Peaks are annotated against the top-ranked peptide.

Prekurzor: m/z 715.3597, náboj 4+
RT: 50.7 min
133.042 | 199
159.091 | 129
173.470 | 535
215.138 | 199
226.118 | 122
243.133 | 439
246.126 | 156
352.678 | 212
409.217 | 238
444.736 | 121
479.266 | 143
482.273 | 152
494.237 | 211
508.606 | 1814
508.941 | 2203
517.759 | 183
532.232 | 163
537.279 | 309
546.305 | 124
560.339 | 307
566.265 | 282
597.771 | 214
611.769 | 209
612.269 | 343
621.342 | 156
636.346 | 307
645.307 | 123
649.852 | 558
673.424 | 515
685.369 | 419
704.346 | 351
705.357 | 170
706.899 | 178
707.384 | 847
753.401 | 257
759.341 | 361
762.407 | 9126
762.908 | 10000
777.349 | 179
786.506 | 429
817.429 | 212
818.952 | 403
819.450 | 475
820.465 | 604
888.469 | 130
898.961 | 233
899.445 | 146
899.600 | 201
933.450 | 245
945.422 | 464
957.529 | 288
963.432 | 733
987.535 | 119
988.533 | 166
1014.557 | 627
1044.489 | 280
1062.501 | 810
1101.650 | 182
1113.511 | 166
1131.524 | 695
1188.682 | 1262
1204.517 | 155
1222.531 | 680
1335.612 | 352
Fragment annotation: 409.217 is y3 +YAR, 537.279 is y4 +Q, 636.346 is y5 +V, 707.384 is y6 +A, 820.465 is y7 +L, 957.529 is y8 +H, 479.266 is y8^2+, 1014.557 is y9 +G, 621.342 is y12^2+ +GGL, 649.852 is y13^2+ +G, 685.369 is y14^2+ +A, 762.407 is y16^2+ +PG, 508.606 is y16^3+, 818.952 is y17^2+ +I, 546.305 is y17^3+, 898.961 is y18^2+ +C(+57.02), 494.237 is b5, 777.349 is b8 +PGE, 963.432 is b9 +W, 1062.501 is b10 +V, 1222.531 is b11 +C(+57.02), 611.769 is b11^2+, 1335.612 is b12 +I, 759.341 is b8-H2O, 945.422 is b9-H2O, 1044.489 is b10-H2O, 1204.517 is b11-H2O, 226.118 is internal PGA, 133.042 is C(cam) immonium, 159.091 is W immonium, 508.941 is y16^3+ M+1, 762.908 is y16^2+ M+1, 819.450 is y17^2+ M+1
Match: EAGVHPGEWVC(+57.02)IPGAGGGLGHLAVQYAR
Certainty: confident
Modifications: carbamidomethylation on C11 | Theoretical neutral mass: 2857.4082 Da | Precursor error: +0.5 ppm | Matched intensity: 79% | Cleavages seen: 16 of 27 | Neutral mass: 2857.410 Da | Residues whose order the peaks leave open: E1-H5, P6-E8, P13-G14, G17-L19, Y26-R28

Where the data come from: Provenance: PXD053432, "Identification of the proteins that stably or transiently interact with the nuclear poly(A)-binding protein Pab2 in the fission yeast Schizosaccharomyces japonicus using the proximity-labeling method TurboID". Sample organism: Schizosaccharomyces japonicus. Conditions of this sample: material: vegetative cells; genotype: Pab2-TurboID fusion; treatment: bait: Pab2-TurboID proximity labeling; extract: streptavidin enrichment of biotinylated proteins. Protease used: trypsin. The instrument in this experiment was Orbitrap Fusion; ions were fragmented by HCD.